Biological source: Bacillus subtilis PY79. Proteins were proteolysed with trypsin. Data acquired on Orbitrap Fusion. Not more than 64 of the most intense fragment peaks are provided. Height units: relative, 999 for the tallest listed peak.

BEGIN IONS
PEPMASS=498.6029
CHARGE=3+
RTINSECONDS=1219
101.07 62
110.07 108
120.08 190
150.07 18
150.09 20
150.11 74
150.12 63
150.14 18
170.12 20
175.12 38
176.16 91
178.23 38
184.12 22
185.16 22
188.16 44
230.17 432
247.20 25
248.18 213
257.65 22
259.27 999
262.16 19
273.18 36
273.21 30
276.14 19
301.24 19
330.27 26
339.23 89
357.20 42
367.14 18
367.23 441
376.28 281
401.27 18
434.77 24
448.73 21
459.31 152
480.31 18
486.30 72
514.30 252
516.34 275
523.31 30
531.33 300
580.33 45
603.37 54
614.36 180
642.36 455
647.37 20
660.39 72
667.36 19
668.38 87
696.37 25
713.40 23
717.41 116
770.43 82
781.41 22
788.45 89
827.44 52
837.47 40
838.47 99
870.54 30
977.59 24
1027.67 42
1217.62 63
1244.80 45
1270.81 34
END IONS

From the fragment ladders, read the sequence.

In neutral form, the 3+ precursor at m/z 498.6029 has a mass of 1492.787 Da.

For the y series, read from the C-terminus and start from water plus a proton (19.018):
y1 376.28: +357.26 = K(+229.16)
y2 523.31: +147.03 = M(+15.99)
y3 580.33: +57.02 = G
y4 667.36: +87.03 = S
y(n) 781.41: +114.05 = a gap consistent with N, or G + G
Last y -> MH+ (whole peptide): 712.38 = an unassigned stretch

Starting from a proton (1.007), the b series reads from the N-terminus:
b1 367.23: +366.22 = H with the terminal +229.16
b2 514.30: +147.07 = F
b3 642.36: +128.06 = Q
b4 713.40: +71.04 = A
b(n) 827.44: +114.04 = a gap consistent with N, or G + G

These singly charged ions give only part of the sequence: (+229.16)-HFQA[114.04 Da]SGM(+15.99)K(+229.16).

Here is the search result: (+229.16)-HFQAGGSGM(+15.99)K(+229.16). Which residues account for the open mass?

Gap 114.04 -> GG (114.043)
Total: 1492.786 Da calculated, 1492.787 Da from the precursor.

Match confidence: very strong
Marked peaks: y1 = 376.28, y2 = 523.31, y2^2+ = 262.16, y3 = 580.33, y4 = 667.36, y6 = 781.41, b1 = 367.23, b1^2+ = 184.12, b2 = 514.30, b2^2+ = 257.65, b3 = 642.36, b4 = 713.40, b4^2+ = 357.20, b6 = 827.44, y2-64 = 459.31, y3-64 = 516.34, y4-64 = 603.37, y5-64 = 660.39, y6-64 = 717.41, y7-64 = 788.45, b4-17 = 696.37, b7-18^2+ = 448.73, a1 = 339.23, a2 = 486.30, a3 = 614.36, Imm-Q = 101.07, Imm-H = 110.07, Imm-F = 120.08, intact tag = 230.17